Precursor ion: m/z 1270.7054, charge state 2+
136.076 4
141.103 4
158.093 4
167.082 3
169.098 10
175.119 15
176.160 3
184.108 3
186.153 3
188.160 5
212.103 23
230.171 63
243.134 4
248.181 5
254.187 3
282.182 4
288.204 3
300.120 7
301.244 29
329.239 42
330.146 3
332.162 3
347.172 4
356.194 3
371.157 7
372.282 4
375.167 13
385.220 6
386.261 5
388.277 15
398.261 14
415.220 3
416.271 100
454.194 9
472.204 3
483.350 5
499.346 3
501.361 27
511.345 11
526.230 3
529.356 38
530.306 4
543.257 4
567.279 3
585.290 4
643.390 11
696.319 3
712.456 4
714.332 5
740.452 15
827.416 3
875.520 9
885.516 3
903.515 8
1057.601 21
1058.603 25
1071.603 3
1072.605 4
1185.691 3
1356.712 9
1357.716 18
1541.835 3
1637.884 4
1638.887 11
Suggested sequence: [+229.1629]-VSLPNYPAIPSDATLEIQNLR
Reliability: 99%
Precursor mass error: +4.5 ppm
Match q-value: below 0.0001
Protein: Aggrecan core protein (Acan, Q61282)
Protein positions: 104-124
Taxon: Mus musculus
Observed mass: 2539.396 Da
Stretches of unproven order: P4-N5, P7-A8, P10-D12, A13-T14, L15-E16, Q18-N19
Peak annotations:
136.076	imm Y
141.103	int PA-CO
158.093	y1-NH3
169.098	int PA
175.119	y1
184.108	int PN-CO
212.103	int PN
230.171	intact tag
243.134	int LE
282.182	int PAI
288.204	y2
300.120	int PSD
301.244	a1
329.239	b1
332.162	int YPA
356.194	int IQN
371.157	int PSDA
375.167	int PNY
385.220	y3-NH3
388.277	a2
398.261	b2-H2O
415.220	int ATLE
416.271	b2
472.204	int PSDAT
501.361	a3
511.345	b3-H2O
529.356	b3
530.306	y4
543.257	int PNYPA
585.290	int PSDATL
643.390	y5
712.456	a5
740.452	b5
875.520	a6
885.516	y7
903.515	b6
1057.601	y9
1058.603	y9 M+1
1071.603	b8
1072.605	b8 M+1
1356.712	y12
1637.884	y15

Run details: Sample source (organism): Mus musculus. Sample conditions: material: spinal cord, Triton X-100 insoluble fraction; extract: 0.5% Triton X-100 insoluble fraction. The enzyme used for digestion was trypsin. Acquired on Orbitrap Fusion Lumos.